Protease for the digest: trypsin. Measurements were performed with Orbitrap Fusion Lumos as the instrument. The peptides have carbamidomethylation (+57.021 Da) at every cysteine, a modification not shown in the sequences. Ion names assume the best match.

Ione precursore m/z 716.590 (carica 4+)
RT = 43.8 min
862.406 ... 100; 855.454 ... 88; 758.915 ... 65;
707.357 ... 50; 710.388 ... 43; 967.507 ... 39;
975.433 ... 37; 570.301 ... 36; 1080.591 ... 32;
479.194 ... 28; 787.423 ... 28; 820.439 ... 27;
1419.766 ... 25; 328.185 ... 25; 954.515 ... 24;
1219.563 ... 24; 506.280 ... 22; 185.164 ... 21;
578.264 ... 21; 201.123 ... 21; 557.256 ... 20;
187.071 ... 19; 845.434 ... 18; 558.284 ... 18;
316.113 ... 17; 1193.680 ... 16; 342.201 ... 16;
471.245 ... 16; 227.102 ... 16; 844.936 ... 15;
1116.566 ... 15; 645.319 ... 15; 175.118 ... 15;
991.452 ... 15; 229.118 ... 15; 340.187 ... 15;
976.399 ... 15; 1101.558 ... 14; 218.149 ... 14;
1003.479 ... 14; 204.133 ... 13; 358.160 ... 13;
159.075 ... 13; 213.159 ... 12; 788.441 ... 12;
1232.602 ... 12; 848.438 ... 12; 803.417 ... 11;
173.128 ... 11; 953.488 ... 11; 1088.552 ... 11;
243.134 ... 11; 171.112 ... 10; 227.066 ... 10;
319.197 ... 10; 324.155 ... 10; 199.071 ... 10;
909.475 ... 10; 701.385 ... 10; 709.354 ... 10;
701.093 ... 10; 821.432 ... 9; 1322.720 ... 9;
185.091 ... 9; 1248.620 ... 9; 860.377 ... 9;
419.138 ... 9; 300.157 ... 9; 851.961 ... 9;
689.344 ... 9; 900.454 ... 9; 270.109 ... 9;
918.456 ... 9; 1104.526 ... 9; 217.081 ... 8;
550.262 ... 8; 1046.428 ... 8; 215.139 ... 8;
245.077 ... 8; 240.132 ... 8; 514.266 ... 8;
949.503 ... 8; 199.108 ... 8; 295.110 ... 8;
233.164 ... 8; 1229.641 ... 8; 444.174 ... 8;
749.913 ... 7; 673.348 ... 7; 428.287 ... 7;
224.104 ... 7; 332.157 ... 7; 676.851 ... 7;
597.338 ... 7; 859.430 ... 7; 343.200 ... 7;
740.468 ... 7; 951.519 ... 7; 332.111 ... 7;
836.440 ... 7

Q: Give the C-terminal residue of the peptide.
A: It is lysine (K).

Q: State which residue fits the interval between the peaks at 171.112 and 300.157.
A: The observed gap, 129.045, agrees with the residue mass of glutamate (E), 129.043.

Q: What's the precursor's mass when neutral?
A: Result 2862.331 Da; calc: (m/z − 1.00728) × 4.

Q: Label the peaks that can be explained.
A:
m/z 171.11: b2
m/z 201.12: y2-NH3
m/z 218.15: y2
m/z 270.11: internal-DGP
m/z 300.16: b3
m/z 316.11: internal-GEE
m/z 319.20: y3
m/z 324.16: internal-PPE
m/z 340.19: internal-PEL
m/z 419.14: internal-SSED
m/z 444.17: internal-GEEQ
m/z 506.28: y14³⁺
m/z 557.26: b5
m/z 570.30: y6
m/z 597.34: y11²⁺
m/z 689.34: y7-H2O
m/z 701.39: y13-H2O²⁺
m/z 707.36: y7
m/z 710.39: y13²⁺
m/z 749.91: y14-H2O²⁺
m/z 758.92: y14²⁺
m/z 787.42: y15²⁺
m/z 803.42: y8-NH3
m/z 820.44: y8
m/z 836.44: y16-NH3²⁺
m/z 844.94: y16²⁺
m/z 845.43: y16²⁺ isotope
m/z 900.45: y17-H2O²⁺
m/z 909.48: y17²⁺
m/z 949.50: y9-H2O
m/z 967.51: y9
m/z 1046.43: b10
m/z 1080.59: y10
m/z 1193.68: y11
m/z 1322.72: y12
m/z 1419.77: y13

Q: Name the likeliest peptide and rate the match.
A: IGEEQSSEDAEDGPPELLFIHGGHTAK (99%)

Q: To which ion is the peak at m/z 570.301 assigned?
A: Peak at m/z 570.301, assigned y6: the last 6 residues (GGHTAK), charge 1+.

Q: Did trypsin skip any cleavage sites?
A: None present.

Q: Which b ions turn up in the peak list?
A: b2, b3, b5 and b10.